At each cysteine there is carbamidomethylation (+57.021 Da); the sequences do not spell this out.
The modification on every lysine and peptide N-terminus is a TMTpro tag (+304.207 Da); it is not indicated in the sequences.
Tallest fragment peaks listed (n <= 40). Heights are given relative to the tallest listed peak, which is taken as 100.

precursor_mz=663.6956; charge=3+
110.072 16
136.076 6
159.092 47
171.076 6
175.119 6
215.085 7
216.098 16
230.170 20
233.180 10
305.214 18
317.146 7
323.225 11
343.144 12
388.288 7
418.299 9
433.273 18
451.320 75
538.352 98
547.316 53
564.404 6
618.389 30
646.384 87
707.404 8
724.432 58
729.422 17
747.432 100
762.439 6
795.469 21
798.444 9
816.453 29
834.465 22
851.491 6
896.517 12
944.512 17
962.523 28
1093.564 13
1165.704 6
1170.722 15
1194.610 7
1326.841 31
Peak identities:
mz,ion
159.092,imm. W
216.098,internal SQ
305.214,cleaved tag
317.146,internal TSQ
433.273,b1
451.320,y1
538.352,y2
547.316,b2
618.389,a3
646.384,b3
707.404,y3-NH3
724.432,y3
729.422,b4-H2O
747.432,b4
795.469,y4
816.453,b5-H2O
834.465,b5
896.517,y5
944.512,b6-H2O
962.523,b6
1093.564,b7
1194.610,b8
Peptide: QNVTSQMTAWSK [almost certain]
PTMs: only the fixed ones
Calculated monoisotopic mass: 1988.0646 Da
Error: +0.2 ppm
Intensity explained: 81%
Backbone bonds with an ion: 11 of 11
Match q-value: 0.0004
From protein: Adipogenesis regulatory factor (ADIRF, A0A9F2REE8)
Residues: 59-70
Measured neutral mass: 1988.065 Da
Residues whose order the peaks leave open: none

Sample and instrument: In terms of species, the sample is from Python bivittatus. Protein cleavage by trypsin. MS/MS acquired on Q Exactive HF-X. Charge deconvolution was applied to those fragments whose charge was readable.